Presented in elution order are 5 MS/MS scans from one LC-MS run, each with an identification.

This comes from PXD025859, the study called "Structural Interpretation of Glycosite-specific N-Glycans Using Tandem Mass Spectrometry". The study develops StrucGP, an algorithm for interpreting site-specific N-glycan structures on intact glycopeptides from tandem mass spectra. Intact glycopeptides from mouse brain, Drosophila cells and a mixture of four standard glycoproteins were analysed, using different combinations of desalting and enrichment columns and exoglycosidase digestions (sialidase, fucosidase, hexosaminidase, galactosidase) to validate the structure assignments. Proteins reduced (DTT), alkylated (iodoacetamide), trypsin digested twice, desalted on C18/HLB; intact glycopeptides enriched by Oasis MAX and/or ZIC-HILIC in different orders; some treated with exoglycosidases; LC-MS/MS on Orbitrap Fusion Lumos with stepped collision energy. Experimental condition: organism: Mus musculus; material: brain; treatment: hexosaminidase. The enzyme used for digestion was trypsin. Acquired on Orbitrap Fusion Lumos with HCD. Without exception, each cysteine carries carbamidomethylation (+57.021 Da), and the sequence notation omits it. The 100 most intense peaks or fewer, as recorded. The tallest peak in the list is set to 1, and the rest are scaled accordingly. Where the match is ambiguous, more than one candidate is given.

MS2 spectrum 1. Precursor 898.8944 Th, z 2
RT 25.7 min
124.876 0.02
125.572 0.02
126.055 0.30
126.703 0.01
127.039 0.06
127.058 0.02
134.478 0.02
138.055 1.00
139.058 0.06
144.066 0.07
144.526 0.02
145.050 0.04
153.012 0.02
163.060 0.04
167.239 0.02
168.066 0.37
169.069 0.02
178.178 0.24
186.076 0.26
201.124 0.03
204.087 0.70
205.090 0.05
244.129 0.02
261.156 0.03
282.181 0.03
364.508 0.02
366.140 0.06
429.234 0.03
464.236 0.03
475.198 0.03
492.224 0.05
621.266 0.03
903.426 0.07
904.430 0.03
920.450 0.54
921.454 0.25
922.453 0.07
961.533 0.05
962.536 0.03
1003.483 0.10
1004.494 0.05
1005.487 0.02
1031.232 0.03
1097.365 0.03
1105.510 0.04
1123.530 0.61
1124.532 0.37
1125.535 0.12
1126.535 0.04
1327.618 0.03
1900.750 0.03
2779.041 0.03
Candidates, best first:
  LSVECANK, glycosylated (about 876 Da of glycan, composition uncertain) (confidence 90%)
Identified fragments: HexNAc fragment oxonium = 138.06, HexNAc oxonium = 204.09, Y1 = 1123.53, Y0 = 920.45, HexNAc-2H2O oxonium = 168.07, Y1 iso1 = 1124.53, HexNAc-H2O oxonium = 186.08, Y0 iso1 = 921.45, Y1 iso2 = 1125.54, Y0 iso2 = 922.45, HexNAc fragment oxonium = 144.07, HexNAc fragment oxonium iso1 = 139.06, HexHexNAc oxonium = 366.14, HexNAc oxonium iso1 = 205.09, y4 = 492.22, Y1 iso3 = 1126.54, y2 = 261.16, b2 = 201.12, y5 = 621.27, b4 = 429.23, b3-H2O = 282.18, y4-NH3 = 475.20, HexNAc-2H2O oxonium iso1 = 169.07, y2-NH3 = 244.13

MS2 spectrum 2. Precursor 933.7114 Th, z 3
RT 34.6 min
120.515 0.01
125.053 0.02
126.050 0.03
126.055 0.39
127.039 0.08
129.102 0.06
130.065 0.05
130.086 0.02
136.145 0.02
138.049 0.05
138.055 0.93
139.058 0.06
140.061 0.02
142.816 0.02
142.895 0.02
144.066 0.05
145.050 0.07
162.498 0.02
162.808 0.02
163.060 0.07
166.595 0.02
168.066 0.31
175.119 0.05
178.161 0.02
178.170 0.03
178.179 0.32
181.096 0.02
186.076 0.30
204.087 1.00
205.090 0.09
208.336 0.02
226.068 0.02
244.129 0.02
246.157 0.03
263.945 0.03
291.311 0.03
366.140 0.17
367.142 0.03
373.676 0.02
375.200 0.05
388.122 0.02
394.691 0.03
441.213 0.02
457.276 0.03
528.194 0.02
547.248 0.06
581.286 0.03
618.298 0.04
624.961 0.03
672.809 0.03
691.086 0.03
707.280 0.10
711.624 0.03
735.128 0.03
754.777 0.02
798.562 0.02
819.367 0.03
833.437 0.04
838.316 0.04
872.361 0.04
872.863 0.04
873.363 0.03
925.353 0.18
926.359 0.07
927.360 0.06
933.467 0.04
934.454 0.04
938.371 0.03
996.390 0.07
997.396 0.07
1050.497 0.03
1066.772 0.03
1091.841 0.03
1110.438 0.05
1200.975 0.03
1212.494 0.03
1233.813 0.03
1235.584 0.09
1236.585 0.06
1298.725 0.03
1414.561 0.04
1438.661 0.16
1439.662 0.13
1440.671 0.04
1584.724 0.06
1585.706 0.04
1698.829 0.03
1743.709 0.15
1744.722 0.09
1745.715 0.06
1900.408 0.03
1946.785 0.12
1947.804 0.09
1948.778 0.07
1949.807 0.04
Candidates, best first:
  LTSCATNASMCGDEAR with an N-glycan of about 1054 Da, composition not settled, taking the precursor as the M+1 isotope peak (confidence 90%)
Identified fragments: HexNAc oxonium = 204.09, HexNAc fragment oxonium = 138.06, HexNAc-2H2O oxonium = 168.07, HexNAc-H2O oxonium = 186.08, y8 = 925.35, HexHexNAc oxonium = 366.14, Y0 = 1743.71, Y1 = 1946.79, y6 = 707.28, Y0 iso1 = 1744.72, HexNAc oxonium iso1 = 205.09, Y1 iso1 = 1947.80, y8 iso1 = 926.36, y9 = 996.39, y9 iso1 = 997.40, Y0 iso2 = 1745.72, HexNAc fragment oxonium iso1 = 139.06, y5 = 547.25, y8 iso2 = 927.36, y1 = 175.12, y3 = 375.20, HexNAc fragment oxonium = 144.07, y10 = 1110.44, y7 = 838.32, Y0^2+ iso1 = 872.86, Y0^2+ = 872.36, b8 = 819.37, Y0^2+ iso2 = 873.36, y2 = 246.16, HexHexNAc oxonium iso1 = 367.14, Hex2HexNAc oxonium = 528.19, HexNAc fragment oxonium iso2 = 140.06

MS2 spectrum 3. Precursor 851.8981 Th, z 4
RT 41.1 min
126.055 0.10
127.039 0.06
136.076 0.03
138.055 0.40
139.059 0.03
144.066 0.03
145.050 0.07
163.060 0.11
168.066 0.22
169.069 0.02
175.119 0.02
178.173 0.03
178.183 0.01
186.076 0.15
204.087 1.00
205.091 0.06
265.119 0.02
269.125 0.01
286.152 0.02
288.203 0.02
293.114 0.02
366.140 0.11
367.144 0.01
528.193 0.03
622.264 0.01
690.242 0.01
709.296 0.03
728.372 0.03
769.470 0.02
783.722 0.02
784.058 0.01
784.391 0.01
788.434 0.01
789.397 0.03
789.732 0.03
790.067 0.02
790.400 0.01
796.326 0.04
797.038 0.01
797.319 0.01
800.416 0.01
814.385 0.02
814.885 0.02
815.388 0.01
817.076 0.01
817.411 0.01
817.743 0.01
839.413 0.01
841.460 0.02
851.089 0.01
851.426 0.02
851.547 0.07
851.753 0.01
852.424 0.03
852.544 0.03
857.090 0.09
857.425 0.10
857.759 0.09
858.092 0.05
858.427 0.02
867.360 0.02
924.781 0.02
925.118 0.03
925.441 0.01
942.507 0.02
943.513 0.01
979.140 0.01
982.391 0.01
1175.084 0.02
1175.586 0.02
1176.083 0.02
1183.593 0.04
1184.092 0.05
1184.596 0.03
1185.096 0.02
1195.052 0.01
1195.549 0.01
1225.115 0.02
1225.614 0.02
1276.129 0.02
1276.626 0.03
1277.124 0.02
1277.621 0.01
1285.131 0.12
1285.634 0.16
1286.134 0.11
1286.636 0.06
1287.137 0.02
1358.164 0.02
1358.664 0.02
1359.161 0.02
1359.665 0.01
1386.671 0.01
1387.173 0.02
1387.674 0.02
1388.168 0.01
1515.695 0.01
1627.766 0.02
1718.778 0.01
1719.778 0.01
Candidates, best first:
  ERPPTFLTPEGN[Glycan:HexNAc2Hex3Fuc1]ESHKEELR (confidence 90%)
Bonds covered: 6 of 19
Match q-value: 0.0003
Protein's organism: Mus musculus
Identified fragments: HexNAc oxonium = 204.09, HexNAc fragment oxonium = 138.06, HexNAc-2H2O oxonium = 168.07, Y1^2+ iso1 = 1285.63, HexNAc-H2O oxonium = 186.08, Y1^2+ = 1285.13, Y1^2+ iso2 = 1286.13, HexHexNAc oxonium = 366.14, Y1^3+ iso1 = 857.43, Y1^3+ iso2 = 857.76, Y1^3+ = 857.09, HexNAc oxonium iso1 = 205.09, Y1^2+ iso3 = 1286.64, Y0^2+ iso1 = 1184.09, Y1^3+ iso3 = 858.09, Y0^2+ = 1183.59, Y0^2+ iso2 = 1184.60, Y0^3+ iso1 = 789.73, Y2^3+ iso1 = 925.12, Hex2HexNAc oxonium = 528.19, HexNAc fragment oxonium = 144.07, HexNAc fragment oxonium iso1 = 139.06, Y0^3+ = 789.40, b6 = 728.37, Y2^2+ iso1 = 1387.17, Y2^3+ = 924.78, Y0^3+ iso2 = 790.07, b8 = 942.51, y1 = 175.12, b7 = 841.46, Y2^2+ iso2 = 1387.67, Y0^2+ iso3 = 1185.10, Y1+Fuc^2+ iso1 = 1358.66, y2 = 288.20, Y1+Fuc^2+ iso2 = 1359.16, b2 = 286.15, Y1+Fuc^2+ = 1358.16, HexNAc-2H2O oxonium iso1 = 169.07, Y0^3+ iso3 = 790.40, Y2^2+ iso3 = 1388.17, Y2^2+ = 1386.67, HexHexNAc oxonium iso1 = 367.14, b2-NH3 = 269.13, b8 iso1 = 943.51, Y1+Fuc^2+ iso3 = 1359.67

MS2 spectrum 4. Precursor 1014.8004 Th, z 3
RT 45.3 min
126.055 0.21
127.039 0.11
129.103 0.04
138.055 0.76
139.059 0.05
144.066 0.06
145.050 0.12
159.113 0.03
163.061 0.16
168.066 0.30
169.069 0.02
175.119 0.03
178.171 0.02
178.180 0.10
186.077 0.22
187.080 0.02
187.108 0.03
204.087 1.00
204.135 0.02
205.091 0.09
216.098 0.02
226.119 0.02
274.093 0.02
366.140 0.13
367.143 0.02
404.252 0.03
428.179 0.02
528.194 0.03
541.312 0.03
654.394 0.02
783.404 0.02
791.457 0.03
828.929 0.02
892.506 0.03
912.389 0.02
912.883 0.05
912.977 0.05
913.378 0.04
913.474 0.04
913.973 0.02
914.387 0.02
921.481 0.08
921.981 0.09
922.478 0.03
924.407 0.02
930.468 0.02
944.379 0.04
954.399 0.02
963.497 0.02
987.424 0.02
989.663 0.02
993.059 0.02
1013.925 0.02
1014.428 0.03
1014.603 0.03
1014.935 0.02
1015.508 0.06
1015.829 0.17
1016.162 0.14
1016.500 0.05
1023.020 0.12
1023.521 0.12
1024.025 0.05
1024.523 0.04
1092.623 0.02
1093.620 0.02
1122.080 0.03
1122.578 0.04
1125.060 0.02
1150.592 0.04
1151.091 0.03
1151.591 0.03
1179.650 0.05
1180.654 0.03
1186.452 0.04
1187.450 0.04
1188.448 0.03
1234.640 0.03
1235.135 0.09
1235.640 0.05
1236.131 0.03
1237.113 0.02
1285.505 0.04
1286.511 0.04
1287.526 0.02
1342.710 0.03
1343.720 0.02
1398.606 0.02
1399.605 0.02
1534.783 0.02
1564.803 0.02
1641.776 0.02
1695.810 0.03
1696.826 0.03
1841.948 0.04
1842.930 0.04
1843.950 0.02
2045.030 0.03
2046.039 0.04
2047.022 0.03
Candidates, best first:
  SVAQNYSSITHLHSIGK, glycosylated (about 1200 Da of glycan, composition uncertain) (confidence 90%)
Identified fragments: HexNAc oxonium = 204.09, HexNAc fragment oxonium = 138.06, HexNAc-2H2O oxonium = 168.07, HexNAc-H2O oxonium = 186.08, HexHexNAc oxonium = 366.14, Y1^2+ = 1023.02, Y1^2+ iso1 = 1023.52, Y0^2+ iso1 = 921.98, HexNAc oxonium iso1 = 205.09, Y0^2+ = 921.48, HexNAc fragment oxonium = 144.07, y11 = 1179.65, HexNAc fragment oxonium iso1 = 139.06, Y1^2+ iso2 = 1024.03, Y1 iso1 = 2046.04, y1-H2O = 129.10, Y0 = 1841.95, Y1^2+ iso3 = 1024.52, Y0^2+ iso2 = 922.48, y11 iso1 = 1180.65, y8 = 892.51, y7 = 791.46, Y1 = 2045.03, y4 = 404.25, Hex2HexNAc oxonium = 528.19, y3^2+ = 159.11, y12 = 1342.71, b2 = 187.11, y5 = 541.31, HexNAc-2H2O oxonium iso1 = 169.07, y6 = 654.39, y10 = 1092.62, y12 iso1 = 1343.72, HexHexNAc oxonium iso1 = 367.14, y10 iso1 = 1093.62, HexNAc-H2O oxonium iso1 = 187.08, y2 = 204.14

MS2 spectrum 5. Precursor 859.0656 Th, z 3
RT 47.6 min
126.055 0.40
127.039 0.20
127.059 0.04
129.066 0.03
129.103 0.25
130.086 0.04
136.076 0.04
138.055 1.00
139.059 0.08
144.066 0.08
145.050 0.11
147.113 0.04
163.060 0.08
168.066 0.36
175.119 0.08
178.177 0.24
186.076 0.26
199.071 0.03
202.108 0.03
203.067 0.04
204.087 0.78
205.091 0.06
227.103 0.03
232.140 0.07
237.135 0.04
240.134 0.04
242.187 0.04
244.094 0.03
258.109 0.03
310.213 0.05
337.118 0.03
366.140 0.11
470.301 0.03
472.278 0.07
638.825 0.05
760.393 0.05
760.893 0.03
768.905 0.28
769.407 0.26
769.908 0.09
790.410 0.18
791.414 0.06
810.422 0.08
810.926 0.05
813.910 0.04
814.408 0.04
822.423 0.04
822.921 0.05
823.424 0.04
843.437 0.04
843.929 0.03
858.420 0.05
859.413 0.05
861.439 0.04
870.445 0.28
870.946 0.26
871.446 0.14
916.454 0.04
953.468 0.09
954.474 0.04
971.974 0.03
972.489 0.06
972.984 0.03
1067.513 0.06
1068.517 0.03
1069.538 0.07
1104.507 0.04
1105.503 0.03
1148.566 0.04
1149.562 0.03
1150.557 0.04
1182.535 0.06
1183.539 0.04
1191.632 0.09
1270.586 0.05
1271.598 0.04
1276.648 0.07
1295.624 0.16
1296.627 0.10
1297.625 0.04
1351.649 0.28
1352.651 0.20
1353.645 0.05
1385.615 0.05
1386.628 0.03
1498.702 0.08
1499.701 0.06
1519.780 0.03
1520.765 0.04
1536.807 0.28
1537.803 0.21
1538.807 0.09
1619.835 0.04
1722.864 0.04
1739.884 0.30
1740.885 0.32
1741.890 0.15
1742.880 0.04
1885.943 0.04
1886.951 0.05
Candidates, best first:
  IKLDN[Glycan:HexNAc2Hex3Fuc1]YSTQELGR (confidence 90%)
Bonds covered: 7 of 12
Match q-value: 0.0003
Identified fragments: HexNAc fragment oxonium = 138.06, HexNAc oxonium = 204.09, HexNAc-2H2O oxonium = 168.07, Y1 iso1 = 1740.89, Y1 = 1739.88, Y0^2+ = 768.91, Y1^2+ = 870.45, Y0 = 1536.81, Y0^2+ iso1 = 769.41, Y1^2+ iso1 = 870.95, HexNAc-H2O oxonium = 186.08, Y0 iso1 = 1537.80, y7 = 790.41, y11 = 1295.62, Y1 iso2 = 1741.89, Y1^2+ iso2 = 871.45, HexHexNAc oxonium = 366.14, y11 iso1 = 1296.63, y8 = 953.47, Y0 iso2 = 1538.81, Y0^2+ iso2 = 769.91, HexNAc fragment oxonium = 144.07, HexNAc fragment oxonium iso1 = 139.06, y1 = 175.12, y2 = 232.14, y10 = 1182.54, HexNAc oxonium iso1 = 205.09, y7 iso1 = 791.41, y9 = 1067.51, Y1+Fuc iso1 = 1886.95, b2 = 242.19, Y1+Fuc = 1885.94, y10 iso1 = 1183.54, Y1 iso3 = 1742.88, y8 iso1 = 954.47, y11 iso2 = 1297.63, imm(Y) = 136.08, b4 = 470.30, y9 iso1 = 1068.52, internal QE = 258.11